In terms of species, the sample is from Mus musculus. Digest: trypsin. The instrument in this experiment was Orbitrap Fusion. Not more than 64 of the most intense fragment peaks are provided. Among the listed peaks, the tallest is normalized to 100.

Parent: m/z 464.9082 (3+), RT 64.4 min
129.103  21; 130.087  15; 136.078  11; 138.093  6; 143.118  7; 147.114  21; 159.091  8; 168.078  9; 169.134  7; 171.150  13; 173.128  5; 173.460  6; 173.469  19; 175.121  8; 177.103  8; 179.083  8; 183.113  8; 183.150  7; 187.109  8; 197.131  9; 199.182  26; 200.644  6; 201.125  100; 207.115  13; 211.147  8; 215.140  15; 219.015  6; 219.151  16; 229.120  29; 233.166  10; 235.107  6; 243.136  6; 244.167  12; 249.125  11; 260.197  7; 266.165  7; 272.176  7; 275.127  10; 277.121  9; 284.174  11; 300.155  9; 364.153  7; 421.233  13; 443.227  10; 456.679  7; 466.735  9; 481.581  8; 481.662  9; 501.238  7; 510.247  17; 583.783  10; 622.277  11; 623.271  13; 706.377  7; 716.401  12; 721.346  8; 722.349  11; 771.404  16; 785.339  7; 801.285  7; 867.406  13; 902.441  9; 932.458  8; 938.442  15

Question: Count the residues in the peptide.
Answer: Residues: 11.

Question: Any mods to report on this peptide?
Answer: Yes. On the peptide: carboxymethylation on C6.

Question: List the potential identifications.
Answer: ILDIAC[Carboxymethyl]WVHHK (0.99)

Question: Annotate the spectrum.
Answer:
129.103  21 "y_1-H2O"; 130.087  15 "y_1-NH3"; 136.078  11 "?"; 138.093  6 "?"; 143.118  7 "?"; 147.114  21 "y_1"; 159.091  8 "Imm-W"; 168.078  9 "?"; 169.134  7 "?"; 171.150  13 "?"; 173.128  5 "?"; 173.460  6 "?"; 173.469  19 "?"; 175.121  8 "?"; 177.103  8 "?"; 179.083  8 "?"; 183.113  8 "?"; 183.150  7 "?"; 187.109  8 "?"; 197.131  9 "?"; 199.182  26 "a_2"; 200.644  6 "?"; 201.125  100 "?"; 207.115  13 "?"; 211.147  8 "?"; 215.140  15 "?"; 219.015  6 "?"; 219.151  16 "?"; 229.120  29 "?"; 233.166  10 "?"; 235.107  6 "?"; 243.136  6 "?"; 244.167  12 "?"; 249.125  11 "?"; 260.197  7 "?"; 266.165  7 "y_2-H2O"; 272.176  7 "?"; 275.127  10 "?"; 277.121  9 "?"; 284.174  11 "y_2"; 300.155  9 "?"; 364.153  7 "?"; 421.233  13 "y_3"; 443.227  10 "?"; 456.679  7 "?"; 466.735  9 "?"; 481.581  8 "?"; 481.662  9 "?"; 501.238  7 "?"; 510.247  17 "?"; 583.783  10 "y_9^2+"; 622.277  11 "?"; 623.271  13 "?"; 706.377  7 "y_5"; 716.401  12 "?"; 721.346  8 "?"; 722.349  11 "?"; 771.404  16 "?"; 785.339  7 "?"; 801.285  7 "?"; 867.406  13 "y_6"; 902.441  9 "?"; 932.458  8 "?"; 938.442  15 "y_7"

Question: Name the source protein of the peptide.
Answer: Cathepsin D (Ctsd, P18242), residues 112 to 122.

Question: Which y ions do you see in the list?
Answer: y1, y2, y3, y5, y6, y7 and y9.